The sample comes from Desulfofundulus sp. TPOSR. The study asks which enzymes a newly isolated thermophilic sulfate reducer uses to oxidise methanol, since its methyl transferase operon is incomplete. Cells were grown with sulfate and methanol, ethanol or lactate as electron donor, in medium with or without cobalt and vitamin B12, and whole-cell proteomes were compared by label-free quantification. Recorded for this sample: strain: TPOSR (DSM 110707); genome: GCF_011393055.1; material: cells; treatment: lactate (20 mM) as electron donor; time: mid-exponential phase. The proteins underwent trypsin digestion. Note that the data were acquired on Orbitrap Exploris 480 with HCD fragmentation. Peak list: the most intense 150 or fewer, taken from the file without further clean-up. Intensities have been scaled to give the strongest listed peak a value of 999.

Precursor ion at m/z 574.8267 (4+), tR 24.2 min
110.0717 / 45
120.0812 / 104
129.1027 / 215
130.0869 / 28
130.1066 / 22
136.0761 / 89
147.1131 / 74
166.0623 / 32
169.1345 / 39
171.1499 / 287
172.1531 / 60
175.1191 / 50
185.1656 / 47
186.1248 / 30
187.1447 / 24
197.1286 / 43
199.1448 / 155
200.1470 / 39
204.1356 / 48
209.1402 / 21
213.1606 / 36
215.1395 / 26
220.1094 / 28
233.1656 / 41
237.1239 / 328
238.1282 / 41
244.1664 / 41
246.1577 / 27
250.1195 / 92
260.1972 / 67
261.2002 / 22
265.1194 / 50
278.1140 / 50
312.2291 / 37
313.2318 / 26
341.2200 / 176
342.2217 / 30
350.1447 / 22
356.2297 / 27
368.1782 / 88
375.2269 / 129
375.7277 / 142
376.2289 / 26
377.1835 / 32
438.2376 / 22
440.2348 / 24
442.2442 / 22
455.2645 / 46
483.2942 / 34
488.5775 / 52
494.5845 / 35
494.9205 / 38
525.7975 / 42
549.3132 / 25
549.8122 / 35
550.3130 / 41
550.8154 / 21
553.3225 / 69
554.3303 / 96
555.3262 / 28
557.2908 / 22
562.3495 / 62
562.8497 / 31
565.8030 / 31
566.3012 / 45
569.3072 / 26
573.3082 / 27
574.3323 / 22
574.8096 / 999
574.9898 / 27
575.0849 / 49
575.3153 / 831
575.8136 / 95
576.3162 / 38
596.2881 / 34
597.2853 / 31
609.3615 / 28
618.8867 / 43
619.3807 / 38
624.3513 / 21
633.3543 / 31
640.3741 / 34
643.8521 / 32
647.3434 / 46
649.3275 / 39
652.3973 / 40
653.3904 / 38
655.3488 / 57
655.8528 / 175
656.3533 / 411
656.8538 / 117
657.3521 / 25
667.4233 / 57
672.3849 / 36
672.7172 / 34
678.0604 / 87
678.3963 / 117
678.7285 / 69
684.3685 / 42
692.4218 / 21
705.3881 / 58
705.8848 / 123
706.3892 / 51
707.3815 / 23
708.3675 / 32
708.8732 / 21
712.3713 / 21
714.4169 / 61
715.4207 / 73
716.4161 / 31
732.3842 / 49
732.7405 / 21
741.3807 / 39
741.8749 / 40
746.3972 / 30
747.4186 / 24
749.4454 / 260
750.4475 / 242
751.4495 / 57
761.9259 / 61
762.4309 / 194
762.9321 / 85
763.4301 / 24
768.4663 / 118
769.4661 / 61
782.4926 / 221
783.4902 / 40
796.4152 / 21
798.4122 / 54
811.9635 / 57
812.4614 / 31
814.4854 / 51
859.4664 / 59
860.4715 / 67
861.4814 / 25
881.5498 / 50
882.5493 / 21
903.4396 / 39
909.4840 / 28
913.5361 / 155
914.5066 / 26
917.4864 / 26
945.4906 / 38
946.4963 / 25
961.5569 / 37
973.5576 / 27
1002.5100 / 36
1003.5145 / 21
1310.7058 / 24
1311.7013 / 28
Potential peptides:
#1 TYNYKDKFIGGKITLVNPPK - high
Modified residues: none; Error: +6.5 ppm; Matched intensity: 23%; Bond coverage: 13 of 19; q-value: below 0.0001; From protein: sulfate adenylyltransferase (SAMN02745219_03055, A0A1M6L4S9)
Explained peaks: imm(F) (120.08); y1-H2O (129.10); y1-NH3 (130.09); y1-H2O isotope (130.11); imm(Y) (136.08); y1 (147.11); a2 (237.12); a2 isotope (238.13); y2 (244.17); b2 (265.12); y3 (341.22); y3 isotope (342.22); y10+++ (356.23); y11+++ (375.23); y7-H2O++ (375.73); y7-H2O++ isotope (376.23); y4-NH3 (438.24); y4 (455.26); y5 (554.33); y11++ (562.35); y11++ isotope (562.85); y12++ (618.89); y6 (667.42); y18+++ (678.06); y18+++ isotope (678.40); y18+++ 2nd isotope (678.73); y13++ (692.42); b12++ (708.37); b12++ isotope (708.87); y7 (768.47); y7 isotope (769.47); y8 (881.55); y8 isotope (882.55)